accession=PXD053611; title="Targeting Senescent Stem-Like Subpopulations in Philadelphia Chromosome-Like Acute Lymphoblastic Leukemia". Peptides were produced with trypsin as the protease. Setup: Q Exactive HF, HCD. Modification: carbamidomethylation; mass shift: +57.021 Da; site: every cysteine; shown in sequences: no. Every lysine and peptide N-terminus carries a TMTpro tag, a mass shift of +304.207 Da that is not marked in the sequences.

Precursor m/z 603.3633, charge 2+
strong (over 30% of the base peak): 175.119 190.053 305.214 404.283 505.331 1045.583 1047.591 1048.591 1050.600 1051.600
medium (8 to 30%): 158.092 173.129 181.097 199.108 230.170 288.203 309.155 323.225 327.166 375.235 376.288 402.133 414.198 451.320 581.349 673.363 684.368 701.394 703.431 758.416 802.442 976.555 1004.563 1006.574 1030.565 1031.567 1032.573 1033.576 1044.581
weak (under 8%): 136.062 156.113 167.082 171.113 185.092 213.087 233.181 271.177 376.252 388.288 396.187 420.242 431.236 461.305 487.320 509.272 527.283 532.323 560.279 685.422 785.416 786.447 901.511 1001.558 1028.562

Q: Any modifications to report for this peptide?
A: No, there is none to report.

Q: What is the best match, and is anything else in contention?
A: VTPTQSLR
Confidence: 99%

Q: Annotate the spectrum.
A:
y1: 175.119
y2: 288.203
y3: 375.235
y6: 701.394
y7: 802.442
b1: 404.283
b2: 505.331
b4: 703.431
y1-NH3: 158.092
y2-NH3: 271.177
y6-NH3: 684.368
y7-NH3: 785.416
b2-H2O: 487.320
b4-H2O: 685.422
a1: 376.288
int(PTQ-H2O): 309.155
int(PTQ): 327.166
int(PTQS): 414.198
int(PTQSL): 527.283
tag ion: 305.214

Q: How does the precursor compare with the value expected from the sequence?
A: Compared with the calculated m/z (603.3623), the error amounts to +1.7 ppm.

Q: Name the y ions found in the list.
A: y1, y2, y3, y6 and y7.

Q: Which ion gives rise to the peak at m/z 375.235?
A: The m/z 375.235 peak is y3, meaning the last 3 residues (SLR), charge 1+.